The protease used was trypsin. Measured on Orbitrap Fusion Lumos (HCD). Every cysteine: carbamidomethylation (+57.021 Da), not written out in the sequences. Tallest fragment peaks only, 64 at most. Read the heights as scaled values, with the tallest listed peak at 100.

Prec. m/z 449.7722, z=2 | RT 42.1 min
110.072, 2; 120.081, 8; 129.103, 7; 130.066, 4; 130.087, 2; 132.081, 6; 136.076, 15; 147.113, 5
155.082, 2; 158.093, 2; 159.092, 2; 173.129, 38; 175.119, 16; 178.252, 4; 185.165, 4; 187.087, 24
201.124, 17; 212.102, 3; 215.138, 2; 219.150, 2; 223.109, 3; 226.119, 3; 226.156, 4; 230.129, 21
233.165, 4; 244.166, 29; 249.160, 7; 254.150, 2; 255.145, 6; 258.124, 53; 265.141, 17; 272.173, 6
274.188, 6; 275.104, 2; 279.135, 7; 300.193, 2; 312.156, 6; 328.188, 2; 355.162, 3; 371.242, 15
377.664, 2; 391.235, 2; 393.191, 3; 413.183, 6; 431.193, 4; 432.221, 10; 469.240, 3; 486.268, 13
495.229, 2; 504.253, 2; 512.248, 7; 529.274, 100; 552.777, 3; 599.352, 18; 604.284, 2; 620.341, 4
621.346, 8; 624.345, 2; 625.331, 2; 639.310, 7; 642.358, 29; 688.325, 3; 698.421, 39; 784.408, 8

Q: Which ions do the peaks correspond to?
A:
175.119 → y1 +R
272.173 → y2 +P
371.242 → y3 +V
486.268 → y4 +D
599.352 → y5 +L
698.421 → y6 +V
201.124 → b2 +TV
300.193 → b3 +V
158.093 → y1-17
255.145 → y2-17
469.240 → y4-17
173.129 → a2
312.156 → int DVP
328.188 → int VLD

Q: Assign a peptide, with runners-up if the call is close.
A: TVVLDVPR
Confidence: almost certain, 99%
Also possible: nothing close

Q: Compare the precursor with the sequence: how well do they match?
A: Error in ppm: +1.6 (calculated m/z 449.7715).

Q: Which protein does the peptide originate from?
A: 2-hydroxyglutaryl-CoA dehydratase, D-component (Moth_1007, Q2RJR7), residues 92 to 99 (shared; other genes: 2).

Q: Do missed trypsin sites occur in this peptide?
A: None were missed.

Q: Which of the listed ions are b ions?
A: b2 and b3.